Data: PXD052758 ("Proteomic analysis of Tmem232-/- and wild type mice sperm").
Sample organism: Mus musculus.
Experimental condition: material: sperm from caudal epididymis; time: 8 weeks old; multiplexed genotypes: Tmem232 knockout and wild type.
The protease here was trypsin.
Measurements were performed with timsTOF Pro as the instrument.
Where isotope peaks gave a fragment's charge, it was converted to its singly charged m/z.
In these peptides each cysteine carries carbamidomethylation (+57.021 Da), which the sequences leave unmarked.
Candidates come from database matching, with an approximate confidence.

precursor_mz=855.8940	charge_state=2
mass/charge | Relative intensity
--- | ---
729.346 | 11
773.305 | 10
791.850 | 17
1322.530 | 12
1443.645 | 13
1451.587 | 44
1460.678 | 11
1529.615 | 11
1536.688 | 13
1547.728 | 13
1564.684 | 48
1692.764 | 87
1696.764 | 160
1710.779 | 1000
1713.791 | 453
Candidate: YSQKEDKYEEEIK with a sodium ion in place of a proton (+21.982 Da); the site is not settled
Posterior probability: 40%
Other candidates: none in contention
Observed mass: 1709.773 Da
Identified fragments: 773.305 b6, 1322.530 b10, 1443.645 y11-NH3, 1451.587 b11, 1460.678 y11, 1547.728 y12, 1564.684 b12, 1710.779 precursor